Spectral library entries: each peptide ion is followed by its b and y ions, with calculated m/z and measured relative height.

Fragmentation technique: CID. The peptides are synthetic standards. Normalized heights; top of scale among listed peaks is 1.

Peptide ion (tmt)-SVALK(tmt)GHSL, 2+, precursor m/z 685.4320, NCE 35
317.202: 0.300 b1
356.193: 0.050 y3
385.740: 0.010 y5++
413.214: 0.070 y4
416.271: 0.320 b2
442.282: 0.010 y6++
477.800: 0.010 y7++
479.328: 0.320 b5++
487.308: 0.510 b3
507.839: 0.210 b6++
527.335: 0.040 y8++
576.369: 1.000 b7++
600.392: 0.320 b4
619.885: 0.660 b8++
770.472: 0.380 y5
883.556: 0.260 y6
954.593: 0.440 y7
957.650: 0.280 b5
1014.671: 0.160 b6
1053.662: 0.200 y8

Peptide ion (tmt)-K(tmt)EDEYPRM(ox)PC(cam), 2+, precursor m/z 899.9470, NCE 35
276.101: 0.010 y2
587.428: 0.080 b1
676.291: 0.070 y5
688.882: 0.220 b7++
716.471: 0.150 b2
762.400: 0.080 b8++
810.926: 0.050 b9++
831.498: 1.000 b3
839.354: 0.140 y6
960.540: 0.240 b4
968.396: 0.310 y7
1083.423: 0.040 y8
1123.604: 0.150 b5
1212.466: 0.020 y9
1220.656: 0.010 b6
1376.757: 0.020 b7

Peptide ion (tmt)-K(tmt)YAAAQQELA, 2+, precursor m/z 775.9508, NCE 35
546.334: 0.080 b6++
588.299: 0.020 y5
610.364: 0.200 b7++
659.336: 0.020 y6
674.885: 1.000 b8++
730.373: 0.020 y7
731.427: 0.710 b9++
750.491: 0.020 b2
821.529: 0.020 b3
892.566: 0.030 b4
963.603: 0.040 b5
964.473: 0.030 y9
1091.661: 0.050 b6

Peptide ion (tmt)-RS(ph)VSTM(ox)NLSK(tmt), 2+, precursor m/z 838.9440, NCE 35
376.276: 0.680 y1
386.271: 0.270 b1
419.239: 0.090 y5++
463.308: 0.340 y2
469.763: 0.040 y6++
494.230: 0.050 b6++
513.279: 0.040 y7++
551.252: 0.080 b7++
553.270: 0.100 b2
562.813: 0.110 y8++
576.392: 1.000 y3
646.312: 0.140 y9++
651.310: 0.250 b9++
652.338: 0.180 b3
690.435: 0.350 y4
739.370: 0.230 b4
840.418: 0.020 b5
938.518: 0.210 y6
987.453: 0.150 b6
1025.550: 0.410 y7
1101.496: 0.090 b7
1124.618: 0.290 y8
1214.580: 0.080 b8
1291.617: 0.190 y9
1301.612: 0.080 b9

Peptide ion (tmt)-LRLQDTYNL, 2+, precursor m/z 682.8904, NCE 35
246.145: 0.010 y2
343.254: 0.010 b1
370.753: 0.030 b4++
428.266: 0.450 b5++
478.790: 0.060 b6++
499.355: 0.020 b2
560.322: 0.120 b7++
612.439: 0.020 b3
617.343: 1.000 b8++
740.498: 0.030 b4
855.525: 0.070 b5
956.573: 0.030 b6
1022.527: 0.010 y8
1119.636: 0.060 b7
1233.679: 0.010 b8

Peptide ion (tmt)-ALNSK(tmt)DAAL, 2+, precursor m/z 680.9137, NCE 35
301.207: 0.090 b1
414.291: 0.060 b2
486.816: 0.030 b5++
528.334: 0.050 b3
544.329: 1.000 b6++
579.848: 0.240 b7++
615.366: 0.690 b4
746.461: 0.030 y5
833.493: 0.060 y6
947.536: 0.100 y7
1060.620: 0.090 y8

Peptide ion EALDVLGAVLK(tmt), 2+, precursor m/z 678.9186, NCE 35
376.276: 1.000 y1
415.289: 0.020 y6++
429.198: 0.060 b4
464.823: 0.040 y7++
489.360: 0.880 y2
522.337: 0.020 y8++
528.266: 0.190 b5
578.879: 0.060 y9++
588.428: 0.370 y3
614.397: 0.020 y10++
641.350: 0.390 b6
659.465: 0.190 y4
698.372: 0.090 b7
716.487: 0.400 y5
769.409: 0.290 b8
829.571: 0.170 y6
868.477: 0.570 b9
928.639: 0.040 y7
981.562: 0.520 b10
1043.666: 0.030 y8

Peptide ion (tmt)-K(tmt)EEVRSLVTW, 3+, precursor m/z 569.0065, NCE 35
205.097: 0.163 y1
294.218: 0.041 b1++
306.145: 0.245 y2
358.739: 0.204 b2++
423.260: 0.367 b3++
472.794: 0.041 b4++
495.274: 0.347 y8++
550.845: 0.122 b5++
594.361: 0.082 b6++
650.903: 0.408 b7++
700.437: 1.000 b8++
750.961: 0.388 b9++
761.430: 0.020 y6
845.513: 0.061 b3
860.499: 0.143 y7
989.541: 0.061 y8
1118.584: 0.041 y9

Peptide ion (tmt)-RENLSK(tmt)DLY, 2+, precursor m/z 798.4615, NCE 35
386.271: 0.020 b1
515.314: 0.020 b2
593.869: 0.030 b6++
629.357: 0.020 b3
651.383: 1.000 b7++
707.925: 0.090 b8++
742.441: 0.010 b4
767.450: 0.060 y4
854.482: 0.020 y5
967.566: 0.010 y6
1081.609: 0.030 y7
1210.652: 0.030 y8

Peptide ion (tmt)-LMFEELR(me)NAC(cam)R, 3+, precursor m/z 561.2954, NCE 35
175.119: 0.030 y1
335.150: 0.020 y2
343.254: 0.040 b1
345.677: 0.010 y5++
402.219: 1.000 y6++
406.187: 0.030 y3
466.740: 0.200 y7++
474.295: 0.070 b2
520.230: 0.120 y4
531.261: 0.170 y8++
581.828: 0.030 b7++
604.796: 0.010 y9++
621.363: 0.060 b3
638.850: 0.020 b8++
670.316: 0.100 y10++
674.368: 0.170 b9++
750.406: 0.160 b4
754.384: 0.200 b10++
879.448: 0.340 b5
992.532: 0.030 b6

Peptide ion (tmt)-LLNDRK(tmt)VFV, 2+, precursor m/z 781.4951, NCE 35
343.254: 0.109 b1
439.295: 0.261 y5++
456.338: 0.065 b2
496.808: 0.022 y6++
570.381: 0.087 b3
599.887: 0.239 b6++
610.372: 0.043 y8++
649.421: 0.478 b7++
685.408: 0.978 b4
721.481: 0.109 y4
722.956: 1.000 b8++
841.509: 0.065 b5
877.582: 0.783 y5
992.609: 0.043 y6
1106.652: 0.065 y7
1219.736: 0.109 y8

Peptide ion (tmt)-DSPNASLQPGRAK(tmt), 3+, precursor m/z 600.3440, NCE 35
345.197: 0.270 b1
376.276: 0.100 y1
379.248: 0.110 y5++
432.229: 0.190 b2
443.277: 0.040 y6++
447.313: 0.150 y2
499.819: 0.070 y7++
529.282: 0.010 b3
543.335: 0.050 y8++
578.854: 0.200 y9++
603.414: 0.020 y3
635.875: 0.040 y10++
643.325: 0.130 b4
676.860: 0.120 b11++
684.401: 0.420 y11++
712.378: 0.080 b12++
714.362: 0.100 b5
727.917: 1.000 y12++
757.488: 0.200 y5
801.394: 0.160 b6
885.547: 0.040 y6
914.478: 0.080 b7
998.631: 0.020 y7
1042.537: 0.160 b8
1085.663: 0.020 y8

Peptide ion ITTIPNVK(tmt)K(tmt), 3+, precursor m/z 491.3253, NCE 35
215.139: 0.040 b2
316.187: 0.030 b3
367.270: 0.040 y2++
376.276: 0.070 y1
416.805: 0.010 y3++
429.271: 0.140 b4
473.826: 0.100 y4++
522.352: 1.000 y5++
548.850: 0.020 b8++
578.895: 0.050 y6++
629.418: 0.320 y7++
679.942: 0.030 y8++

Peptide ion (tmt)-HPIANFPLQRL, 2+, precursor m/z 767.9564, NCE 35
367.229: 0.310 b1
416.262: 0.010 y3
444.259: 0.010 y7++
455.261: 0.020 b6++
464.282: 0.020 b2
529.346: 0.020 y4
560.329: 0.020 b8++
577.366: 0.040 b3
584.846: 0.010 y10++
624.359: 0.010 b9++
626.398: 0.070 y5
648.403: 0.040 b4
702.409: 0.230 b10++
773.467: 0.020 y6
887.510: 0.040 y7
909.514: 0.100 b6
958.547: 0.090 y8
1071.631: 0.030 y9
1119.651: 0.020 b8
1168.684: 1.000 y10
1247.710: 0.020 b9